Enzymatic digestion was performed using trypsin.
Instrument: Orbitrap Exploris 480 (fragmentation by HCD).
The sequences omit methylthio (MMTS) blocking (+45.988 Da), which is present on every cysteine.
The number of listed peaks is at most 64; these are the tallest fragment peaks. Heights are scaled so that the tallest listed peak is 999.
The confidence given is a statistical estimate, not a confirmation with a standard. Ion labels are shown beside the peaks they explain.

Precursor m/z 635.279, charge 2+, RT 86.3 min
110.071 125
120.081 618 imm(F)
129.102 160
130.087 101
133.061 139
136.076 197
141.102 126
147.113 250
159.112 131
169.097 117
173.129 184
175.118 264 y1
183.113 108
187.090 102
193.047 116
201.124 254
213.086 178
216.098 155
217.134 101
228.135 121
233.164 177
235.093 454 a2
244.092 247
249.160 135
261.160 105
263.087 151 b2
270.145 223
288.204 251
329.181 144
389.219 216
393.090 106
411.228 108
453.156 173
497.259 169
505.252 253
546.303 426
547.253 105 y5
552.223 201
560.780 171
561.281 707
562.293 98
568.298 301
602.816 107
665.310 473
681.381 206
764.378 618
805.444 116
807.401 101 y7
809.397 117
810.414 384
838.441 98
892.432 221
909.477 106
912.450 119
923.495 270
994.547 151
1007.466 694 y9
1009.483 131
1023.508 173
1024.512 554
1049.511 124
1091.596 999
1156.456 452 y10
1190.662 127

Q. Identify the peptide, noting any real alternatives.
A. LCEAFLAGDER
Confidence in the match: 90%

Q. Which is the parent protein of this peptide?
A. Cytosolic endo-beta-N-acetylglucosaminidase (Engase, A6HL61), residues 191 to 201.

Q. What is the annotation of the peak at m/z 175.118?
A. The peak at m/z 175.118 belongs to y1, i.e. the last residue (R), charge 1+.

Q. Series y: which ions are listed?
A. y1, y5, y7, y9 and y10.

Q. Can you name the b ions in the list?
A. b2.